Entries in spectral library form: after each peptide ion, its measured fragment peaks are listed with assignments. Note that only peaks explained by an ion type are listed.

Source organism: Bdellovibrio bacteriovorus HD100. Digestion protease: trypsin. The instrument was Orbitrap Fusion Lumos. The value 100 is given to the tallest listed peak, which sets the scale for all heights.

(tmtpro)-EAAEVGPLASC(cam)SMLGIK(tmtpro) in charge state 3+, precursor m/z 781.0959
<peaks>
183.148, 14% "int. PL-CO"
211.144, 5% "int. PL"
282.180, 7% "int. PLA"
305.214, 9% "intact tag"
434.256, 10% "b1"
451.319, 99% "y1"
564.403, 32% "y2"
576.331, 18% "b3"
621.424, 100% "y3"
677.376, 6% "a4"
705.372, 56% "b4"
734.507, 39% "y4"
776.446, 6% "a5"
786.430, 12% "b5-H2O"
804.439, 62% "b5"
843.452, 20% "b6-H2O"
861.462, 85% "b6"
952.578, 10% "y6"
1071.596, 21% "b8"
1142.637, 11% "b9"
1199.644, 6% "y8"
</peaks>
Probability: 99%

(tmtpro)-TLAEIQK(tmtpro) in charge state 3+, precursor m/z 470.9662
<peaks>
201.086, 3% "int. AE"
226.163, 4% "y1 2+"
281.680, 8% "y2-NH3 2+"
290.193, 3% "y2 2+"
305.214, 19% "intact tag"
406.261, 23% "b1"
451.319, 100% "y1"
491.351, 4% "a2"
501.335, 5% "b2-H2O"
519.345, 44% "b2"
579.377, 37% "y2"
590.382, 55% "b3"
691.429, 14% "a4"
692.463, 8% "y3"
719.425, 95% "b4"
832.506, 3% "b5"
</peaks>
Probability: 98%